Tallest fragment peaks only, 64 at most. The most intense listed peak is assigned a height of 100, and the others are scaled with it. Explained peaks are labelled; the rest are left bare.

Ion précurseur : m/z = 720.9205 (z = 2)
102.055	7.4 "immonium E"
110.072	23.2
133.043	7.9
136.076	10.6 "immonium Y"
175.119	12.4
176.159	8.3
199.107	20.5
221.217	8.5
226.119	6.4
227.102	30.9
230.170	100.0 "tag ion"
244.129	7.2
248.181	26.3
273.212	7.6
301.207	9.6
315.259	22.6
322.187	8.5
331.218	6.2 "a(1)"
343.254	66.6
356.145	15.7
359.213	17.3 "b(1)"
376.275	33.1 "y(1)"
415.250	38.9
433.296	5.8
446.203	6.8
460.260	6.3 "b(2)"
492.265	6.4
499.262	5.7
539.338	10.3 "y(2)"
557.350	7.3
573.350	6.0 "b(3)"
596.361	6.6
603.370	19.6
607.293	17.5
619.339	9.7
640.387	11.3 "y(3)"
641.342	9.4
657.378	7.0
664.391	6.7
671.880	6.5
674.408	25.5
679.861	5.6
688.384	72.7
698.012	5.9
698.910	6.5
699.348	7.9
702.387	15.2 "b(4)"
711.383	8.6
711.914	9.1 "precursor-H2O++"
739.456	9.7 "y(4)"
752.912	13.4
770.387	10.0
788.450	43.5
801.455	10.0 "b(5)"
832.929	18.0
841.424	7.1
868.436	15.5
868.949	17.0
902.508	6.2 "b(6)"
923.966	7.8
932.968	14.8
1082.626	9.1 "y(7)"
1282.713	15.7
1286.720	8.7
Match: [+229.1629]-ETLEVTYK[+229.1629]
Est. probability: 0.99
Modified residues: a TMT 6/10/11-plex tag on the N-terminus and a TMT 6/10/11-plex tag on K8 | Formula: C60[13C]8H111N11[15N]2O20 | Calculated monoisotopic mass: 1439.8277 Da | Matched intensity: 27% | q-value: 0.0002 | Neutral mass: 1439.826 Da | Stretches of unproven order: none

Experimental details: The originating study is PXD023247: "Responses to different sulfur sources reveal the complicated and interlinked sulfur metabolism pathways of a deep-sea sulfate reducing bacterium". The sample was sourced from Oceanidesulfovibrio marinus. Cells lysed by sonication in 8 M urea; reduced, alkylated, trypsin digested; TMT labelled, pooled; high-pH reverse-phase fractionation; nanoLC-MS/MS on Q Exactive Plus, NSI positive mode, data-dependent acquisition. Experimental condition: run type: fraction series; strain: CS1; material: cells. The enzyme used for digestion was trypsin. Mass spectrometer Q Exactive Plus, fragmentation HCD.